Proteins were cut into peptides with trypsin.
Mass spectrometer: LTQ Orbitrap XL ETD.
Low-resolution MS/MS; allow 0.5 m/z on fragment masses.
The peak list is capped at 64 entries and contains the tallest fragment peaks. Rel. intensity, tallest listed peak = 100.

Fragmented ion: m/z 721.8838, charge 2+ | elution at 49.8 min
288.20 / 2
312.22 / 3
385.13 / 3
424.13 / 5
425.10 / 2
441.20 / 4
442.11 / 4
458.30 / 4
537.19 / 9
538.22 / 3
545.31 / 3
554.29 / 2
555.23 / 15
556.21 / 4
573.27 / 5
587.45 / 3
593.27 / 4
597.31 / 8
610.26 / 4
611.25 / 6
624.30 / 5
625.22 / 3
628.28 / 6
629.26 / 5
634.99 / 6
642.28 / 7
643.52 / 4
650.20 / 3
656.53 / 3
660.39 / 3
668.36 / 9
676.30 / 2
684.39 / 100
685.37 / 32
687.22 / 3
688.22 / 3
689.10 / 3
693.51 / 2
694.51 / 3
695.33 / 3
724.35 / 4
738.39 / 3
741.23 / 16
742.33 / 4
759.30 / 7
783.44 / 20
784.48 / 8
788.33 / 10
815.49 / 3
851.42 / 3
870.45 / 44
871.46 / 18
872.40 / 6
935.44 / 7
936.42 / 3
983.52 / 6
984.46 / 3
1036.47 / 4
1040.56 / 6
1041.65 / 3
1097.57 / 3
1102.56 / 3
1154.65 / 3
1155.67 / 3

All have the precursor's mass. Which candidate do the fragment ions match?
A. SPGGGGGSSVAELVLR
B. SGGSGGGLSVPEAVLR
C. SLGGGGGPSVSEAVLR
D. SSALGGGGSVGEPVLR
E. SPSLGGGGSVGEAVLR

Choose B, SGGSGGGLSVPEAVLR.

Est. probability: 99%
Annotation:
288.20: y_2
385.13: b_6-H2O
441.20: y_4-NH3
458.30: y_4
555.23: b_8-H2O
556.21: b_8-H2O isotope
573.27: b_8
587.45: y_5
642.28: b_9-H2O
660.39: b_9
684.39: y_6
685.37: y_6 isotope
741.23: b_10-H2O
742.33: b_10-H2O isotope
759.30: b_10
783.44: y_7
784.48: y_7 isotope
870.45: y_8
871.46: y_8 isotope
983.52: y_9
984.46: y_9 isotope
1040.56: y_10
1041.65: y_10 isotope
1097.57: y_11
1154.65: y_12
1155.67: y_12 isotope